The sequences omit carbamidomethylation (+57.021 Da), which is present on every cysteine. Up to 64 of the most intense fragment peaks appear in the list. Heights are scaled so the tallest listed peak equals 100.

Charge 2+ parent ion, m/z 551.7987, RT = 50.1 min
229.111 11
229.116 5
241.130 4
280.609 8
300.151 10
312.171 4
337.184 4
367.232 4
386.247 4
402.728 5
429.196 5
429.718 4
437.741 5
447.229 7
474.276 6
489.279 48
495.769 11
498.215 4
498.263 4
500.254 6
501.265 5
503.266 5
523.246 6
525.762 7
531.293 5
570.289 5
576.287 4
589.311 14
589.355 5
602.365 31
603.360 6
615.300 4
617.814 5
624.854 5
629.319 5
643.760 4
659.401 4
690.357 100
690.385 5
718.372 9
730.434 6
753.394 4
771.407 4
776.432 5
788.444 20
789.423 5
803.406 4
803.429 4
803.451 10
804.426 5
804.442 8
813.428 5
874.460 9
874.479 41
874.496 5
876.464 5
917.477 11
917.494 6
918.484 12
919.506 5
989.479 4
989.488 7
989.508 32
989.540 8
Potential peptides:
1. IDAITDIWR - 0.99
Modifications: none
Chemical formula: C50H79N13O15
Calculated mass: 1101.5819 Da
Backbone bonds with an ion: 6 of 8
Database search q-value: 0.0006
Protein match: HTH-type transcriptional regulator (NEF87_001549, A0ABY6HP26)
Protein's organism: Candidatus Lokiarchaeum
Measured neutral mass: 1101.583 Da
Ion assignments: 229.116: b2 | 300.151: b3 | 437.741: y7^2 | 474.276: y3 | 589.311: y4 | 629.319: b6 | 690.357: y5 | 803.451: y6 | 874.479: y7 | 989.508: y8

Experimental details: The sample originates from Candidatus Lokiarchaeum ossiferum. Recorded for this sample: material: formaldehyde-crosslinked cell lysate; treatment: IgG beads (control); extract: immunoprecipitation, on-bead digest. Digestion was done with trypsin. Instrument | timsTOF HT.